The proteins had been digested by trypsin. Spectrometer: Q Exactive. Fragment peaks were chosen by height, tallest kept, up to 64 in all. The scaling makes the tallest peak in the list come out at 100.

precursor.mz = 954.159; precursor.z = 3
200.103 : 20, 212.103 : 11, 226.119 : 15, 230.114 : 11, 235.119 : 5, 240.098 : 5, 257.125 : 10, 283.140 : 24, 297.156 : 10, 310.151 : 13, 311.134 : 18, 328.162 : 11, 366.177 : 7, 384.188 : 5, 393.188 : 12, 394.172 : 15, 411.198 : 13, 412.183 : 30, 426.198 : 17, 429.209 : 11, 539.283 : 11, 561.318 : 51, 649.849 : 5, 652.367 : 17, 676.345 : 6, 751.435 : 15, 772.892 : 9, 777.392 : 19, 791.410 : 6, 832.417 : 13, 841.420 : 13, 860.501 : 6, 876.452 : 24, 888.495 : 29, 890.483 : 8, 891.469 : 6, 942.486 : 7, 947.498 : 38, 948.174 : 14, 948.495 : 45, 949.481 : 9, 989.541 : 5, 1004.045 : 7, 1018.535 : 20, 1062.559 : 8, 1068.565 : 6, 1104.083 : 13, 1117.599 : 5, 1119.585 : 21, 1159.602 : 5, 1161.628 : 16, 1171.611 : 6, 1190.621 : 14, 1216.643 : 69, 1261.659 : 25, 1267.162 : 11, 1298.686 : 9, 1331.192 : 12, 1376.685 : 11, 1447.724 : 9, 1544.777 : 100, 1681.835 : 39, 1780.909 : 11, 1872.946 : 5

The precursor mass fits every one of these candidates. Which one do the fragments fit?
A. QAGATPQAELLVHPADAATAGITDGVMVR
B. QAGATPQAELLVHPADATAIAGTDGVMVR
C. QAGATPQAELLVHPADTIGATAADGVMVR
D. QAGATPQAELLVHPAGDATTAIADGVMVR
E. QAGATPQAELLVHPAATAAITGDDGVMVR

QAGATPQAELLVHPADAATAGITDGVMVR, labeled A.

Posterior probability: 0.99
Matched peaks: 561.318 = y5, 676.345 = y6, 777.392 = y7, 890.483 = y8, 947.498 = y9, 1018.535 = y10, 1119.585 = y11, 1190.621 = y12, 1261.659 = y13, 1376.685 = y14, 1447.724 = y15, 1544.777 = y16, 772.892 = y16^2+, 1681.835 = y17, 841.420 = y17^2+, 1780.909 = y18, 1004.045 = y20^2+, 1068.565 = y21^2+, 1104.083 = y22^2+, 1216.643 = y24^2+, 1267.162 = y25^2+, 1331.192 = y27^2+, 200.103 = b2, 257.125 = b3, 328.162 = b4, 429.209 = b5, 832.417 = y17-H2O^2+, 1159.602 = y23-NH3^2+, 240.098 = b3-NH3, 310.151 = b4-H2O, 311.134 = b4-NH3, 411.198 = b5-H2O, 412.183 = b5-NH3, 949.481 = b10-H2O, 1062.559 = b11-H2O, 1161.628 = b12-H2O, 1298.686 = b13-H2O, 649.849 = b13-H2O^2+, 791.410 = b16-H2O^2+, 212.103 = int. GAT-H2O, 226.119 = int. PQ, 230.114 = int. GAT, 235.119 = int. HP, 297.156 = int. PQA, 426.198 = int. PQAE, 539.283 = int. PQAEL, 652.367 = int. PQAELL, 948.495 = y9 isotope